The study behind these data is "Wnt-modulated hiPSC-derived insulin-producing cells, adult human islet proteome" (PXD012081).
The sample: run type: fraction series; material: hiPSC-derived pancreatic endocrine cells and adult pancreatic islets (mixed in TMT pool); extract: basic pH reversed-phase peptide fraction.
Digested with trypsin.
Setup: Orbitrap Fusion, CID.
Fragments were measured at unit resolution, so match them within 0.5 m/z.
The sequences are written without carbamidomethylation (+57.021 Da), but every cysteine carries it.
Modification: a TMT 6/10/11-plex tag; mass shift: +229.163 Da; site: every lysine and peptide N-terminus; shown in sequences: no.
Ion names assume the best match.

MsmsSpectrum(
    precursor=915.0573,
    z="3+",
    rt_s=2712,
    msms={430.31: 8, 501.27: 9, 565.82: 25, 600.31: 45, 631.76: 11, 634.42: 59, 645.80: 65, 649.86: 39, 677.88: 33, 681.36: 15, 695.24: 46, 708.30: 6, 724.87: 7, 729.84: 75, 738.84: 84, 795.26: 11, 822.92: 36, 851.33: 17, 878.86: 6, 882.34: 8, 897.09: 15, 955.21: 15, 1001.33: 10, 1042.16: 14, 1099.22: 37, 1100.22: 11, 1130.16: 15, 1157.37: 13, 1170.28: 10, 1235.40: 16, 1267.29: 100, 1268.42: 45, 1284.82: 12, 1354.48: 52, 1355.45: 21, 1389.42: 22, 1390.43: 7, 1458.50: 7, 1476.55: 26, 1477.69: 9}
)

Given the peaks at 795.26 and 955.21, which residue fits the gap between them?
Taking the difference yields 159.95, in agreement with cysteine (C) with carbamidomethylation, residue mass 160.03.

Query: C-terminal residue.
R, arginine.

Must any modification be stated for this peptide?
Negative.

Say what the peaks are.
430.31 is y4, 708.30 is y6, 795.26 is y7, 955.21 is y8, 1042.16 is y9, 1099.22 is y10, 1170.28 is y11, 1267.29 is y12, 634.42 is y12²⁺, 1354.48 is y13, 677.88 is y13²⁺, 1001.33 is b6, 501.27 is b6²⁺, 1130.16 is b7, 565.82 is b7²⁺, 645.80 is b8²⁺, 1389.42 is b9, 695.24 is b9²⁺, 1476.55 is b10, 738.84 is b10²⁺, 822.92 is b12²⁺, 851.33 is b13²⁺, 1157.37 is b18²⁺, 1235.40 is b20²⁺, 1284.82 is b21²⁺, 1458.50 is b10-H2O, 1100.22 is y10+i, 1268.42 is y12+i, 1355.45 is y13+i, 1390.43 is b9+i, 1477.69 is b10+i

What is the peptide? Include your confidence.
1) HGQCCEECVSPAGSCSYDGVVR: 99%

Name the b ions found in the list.
b6, b7, b8, b9, b10, b12, b13, b18, b20 and b21.

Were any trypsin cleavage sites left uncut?
Missed cleavages: none.

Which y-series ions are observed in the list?
y4, y6, y7, y8, y9, y10, y11, y12 and y13.

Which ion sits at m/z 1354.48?
For m/z 1354.48, the assignment is y13: the last 13 residues (SPAGSCSYDGVVR), charge 1+.